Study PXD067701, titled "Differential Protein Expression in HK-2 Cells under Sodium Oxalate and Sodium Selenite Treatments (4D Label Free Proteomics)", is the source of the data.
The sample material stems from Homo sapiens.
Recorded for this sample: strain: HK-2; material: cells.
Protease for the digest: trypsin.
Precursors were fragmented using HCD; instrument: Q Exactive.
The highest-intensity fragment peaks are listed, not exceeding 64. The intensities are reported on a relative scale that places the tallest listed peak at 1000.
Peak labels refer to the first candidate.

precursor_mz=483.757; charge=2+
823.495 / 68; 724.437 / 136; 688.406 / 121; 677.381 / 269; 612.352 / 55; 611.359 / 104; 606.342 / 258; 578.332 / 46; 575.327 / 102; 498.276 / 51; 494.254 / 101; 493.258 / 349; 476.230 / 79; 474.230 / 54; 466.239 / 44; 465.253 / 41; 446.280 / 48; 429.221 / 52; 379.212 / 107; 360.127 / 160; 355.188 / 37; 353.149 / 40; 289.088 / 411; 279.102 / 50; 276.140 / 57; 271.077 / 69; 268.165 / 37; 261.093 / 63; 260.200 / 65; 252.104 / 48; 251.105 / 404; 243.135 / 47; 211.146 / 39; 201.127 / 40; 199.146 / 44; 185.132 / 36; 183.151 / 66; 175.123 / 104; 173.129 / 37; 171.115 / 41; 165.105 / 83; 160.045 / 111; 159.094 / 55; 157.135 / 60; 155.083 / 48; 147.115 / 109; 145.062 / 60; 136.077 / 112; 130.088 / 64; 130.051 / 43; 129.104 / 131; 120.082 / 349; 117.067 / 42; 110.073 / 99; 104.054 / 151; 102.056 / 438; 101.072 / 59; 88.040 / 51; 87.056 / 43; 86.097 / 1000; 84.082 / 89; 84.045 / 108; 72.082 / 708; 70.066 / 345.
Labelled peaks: 147.115 (y1), 260.200 (y2), 446.280 (y3), 575.327 (y4), 688.406 (y5), 279.102 (b2), 129.104 (y1-H2O), 130.088 (y1-NH3), 261.093 (b2-H2O), 88.040 (a1), 251.105 (a2), 429.221 (internal IEW), 84.045 (immonium E-H2O), 84.082 (immonium K-NH3), 86.097 (immonium L/I), 102.056 (immonium E), 136.077 (immonium Y), 159.094 (immonium W)
Leading candidate: DYIEWLK [75%]
Measured neutral mass: 965.499 Da